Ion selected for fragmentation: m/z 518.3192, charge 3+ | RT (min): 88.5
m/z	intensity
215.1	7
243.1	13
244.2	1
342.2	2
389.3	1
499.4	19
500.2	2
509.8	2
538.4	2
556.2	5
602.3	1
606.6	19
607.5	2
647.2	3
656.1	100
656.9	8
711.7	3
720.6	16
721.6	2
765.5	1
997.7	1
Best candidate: IEVTIPLK[Carbamidomethyl]NVTLR
How sure: medium, 70%
Precursor neutral mass: 1551.936 Da
Labelled peaks:
m/z 602.3: y5
m/z 997.7: y8
m/z 499.4: y8²⁺
m/z 606.6: y10²⁺
m/z 656.1: y11²⁺
m/z 720.6: y12²⁺
m/z 243.1: b2
m/z 342.2: b3
m/z 215.1: a2

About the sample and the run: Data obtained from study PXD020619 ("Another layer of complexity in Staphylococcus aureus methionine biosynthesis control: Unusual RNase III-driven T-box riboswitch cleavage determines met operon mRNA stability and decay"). The material is from Staphylococcus aureus subsp. aureus str. Newman. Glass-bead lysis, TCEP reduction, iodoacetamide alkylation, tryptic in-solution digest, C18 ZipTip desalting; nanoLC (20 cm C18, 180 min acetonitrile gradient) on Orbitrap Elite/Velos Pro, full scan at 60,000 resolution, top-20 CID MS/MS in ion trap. The sample: strain: Newman; material: cells; medium: chemically defined medium without methionine; treatment: methionine addition after methionine deprivation; dose: 10 mM methionine; time: 240 min after methionine addition; method: Orbitrap Elite, label-free. Peptides were produced with trypsin as the protease. Note that fragmentation was by CID. Fragment m/z values are accurate only to about 0.5.